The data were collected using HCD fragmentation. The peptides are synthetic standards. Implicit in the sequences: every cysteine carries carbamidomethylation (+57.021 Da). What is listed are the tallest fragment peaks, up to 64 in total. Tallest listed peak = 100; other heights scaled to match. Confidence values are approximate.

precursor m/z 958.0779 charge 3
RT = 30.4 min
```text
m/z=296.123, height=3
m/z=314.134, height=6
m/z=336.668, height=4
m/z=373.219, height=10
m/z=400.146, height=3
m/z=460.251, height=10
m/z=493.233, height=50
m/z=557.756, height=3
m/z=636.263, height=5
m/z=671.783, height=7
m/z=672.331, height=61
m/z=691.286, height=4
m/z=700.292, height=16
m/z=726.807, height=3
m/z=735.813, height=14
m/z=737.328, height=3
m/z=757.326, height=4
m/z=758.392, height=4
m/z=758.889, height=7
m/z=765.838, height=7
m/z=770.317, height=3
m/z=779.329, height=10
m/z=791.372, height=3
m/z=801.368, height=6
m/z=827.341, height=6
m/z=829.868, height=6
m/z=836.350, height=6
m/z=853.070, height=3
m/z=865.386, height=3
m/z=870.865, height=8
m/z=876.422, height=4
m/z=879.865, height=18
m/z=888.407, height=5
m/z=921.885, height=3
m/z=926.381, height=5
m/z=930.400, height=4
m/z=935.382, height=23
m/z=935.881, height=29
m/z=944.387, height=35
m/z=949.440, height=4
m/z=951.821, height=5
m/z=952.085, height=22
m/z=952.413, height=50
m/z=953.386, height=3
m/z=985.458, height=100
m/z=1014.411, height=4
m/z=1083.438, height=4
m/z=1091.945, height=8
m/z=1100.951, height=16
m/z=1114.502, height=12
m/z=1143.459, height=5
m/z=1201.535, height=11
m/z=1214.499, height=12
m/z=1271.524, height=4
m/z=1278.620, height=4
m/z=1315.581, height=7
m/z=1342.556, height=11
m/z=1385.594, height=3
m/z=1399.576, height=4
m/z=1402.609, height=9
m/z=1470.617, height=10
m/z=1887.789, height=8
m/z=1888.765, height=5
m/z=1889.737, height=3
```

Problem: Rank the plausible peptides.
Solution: SLDLDHSMDEAGAGASNSEPSEPDSPTR
Match confidence: almost certain

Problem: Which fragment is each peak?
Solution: int(SEP-H2O) at 296.123, int(SEP) at 314.134, y6^2 at 336.668, y3 at 373.219, y4 at 460.251, y9^2 at 493.233, y10^2 at 557.756, b12^2 at 636.263, b13^2 at 671.783, y6 at 672.331, b14-H2O^2 at 691.286, b14^2 at 700.292, b15-H2O^2 at 726.807, b15^2 at 735.813, y14^2 at 737.328, y15-NH3^2 at 757.326, y15^2 at 765.838, b16-H2O^2 at 770.317, b16^2 at 779.329, y7 at 801.368, b17-H2O^2 at 827.341, y17^2 at 829.868, b17^2 at 836.350, y18^2 at 865.386, b18-H2O^2 at 870.865, b18^2 at 879.865, y8 at 888.407, b19-H2O^2 at 935.382, b19-NH3^2 at 935.881, b19^2 at 944.387, y9 at 985.458, b9 at 1014.411, b22-H2O^2 at 1091.945, b22^2 at 1100.951, y10 at 1114.502, b10 at 1143.459, y11 at 1201.535, b11 at 1214.499, b12 at 1271.524, y12 at 1315.581, b13 at 1342.556, y13-NH3 at 1385.594, b14 at 1399.576, y13 at 1402.609, b15 at 1470.617

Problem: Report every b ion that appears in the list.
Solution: b9, b10, b11, b12, b13, b14, b15, b16, b17, b18, b19 and b22.

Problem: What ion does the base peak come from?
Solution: At m/z 985.458: y9, corresponding to the last 9 residues (PSEPDSPTR), charge 1+.